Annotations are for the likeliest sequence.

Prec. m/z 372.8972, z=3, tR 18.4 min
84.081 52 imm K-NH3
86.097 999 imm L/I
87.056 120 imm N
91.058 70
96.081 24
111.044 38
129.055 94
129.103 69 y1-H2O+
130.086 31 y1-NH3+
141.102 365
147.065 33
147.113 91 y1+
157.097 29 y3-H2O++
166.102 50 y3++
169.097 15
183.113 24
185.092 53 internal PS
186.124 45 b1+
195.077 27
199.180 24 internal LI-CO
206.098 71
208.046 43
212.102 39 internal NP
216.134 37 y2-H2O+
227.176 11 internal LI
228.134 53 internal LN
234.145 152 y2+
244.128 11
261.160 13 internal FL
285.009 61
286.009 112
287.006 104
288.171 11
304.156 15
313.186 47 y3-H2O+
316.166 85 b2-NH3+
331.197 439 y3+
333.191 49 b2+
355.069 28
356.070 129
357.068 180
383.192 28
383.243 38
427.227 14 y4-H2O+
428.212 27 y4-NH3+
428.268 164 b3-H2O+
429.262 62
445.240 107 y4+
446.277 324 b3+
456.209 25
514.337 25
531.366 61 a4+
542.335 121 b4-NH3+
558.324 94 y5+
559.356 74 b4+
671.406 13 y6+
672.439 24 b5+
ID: (+57.02)-KFLILNPSK
ID confidence: low
Alternatives: K(+57.02)FLILNPSK, very low
The fragments leave the site open.
Protein: Serine/threonine-protein kinase MARK2 (MARK2, Q7KZI7) | Protein's organism: Homo sapiens

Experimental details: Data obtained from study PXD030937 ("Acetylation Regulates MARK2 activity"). This sample is of Homo sapiens origin. Conditions of this sample: strain: 293A; material: immunopurified MARK2 gel band from transfected cells; genotype: MARK2-K82R (kinase inactive) overexpression. Digestion of the proteins employed trypsin. The instrument was Q Exactive HF, and the fragmentation method was HCD.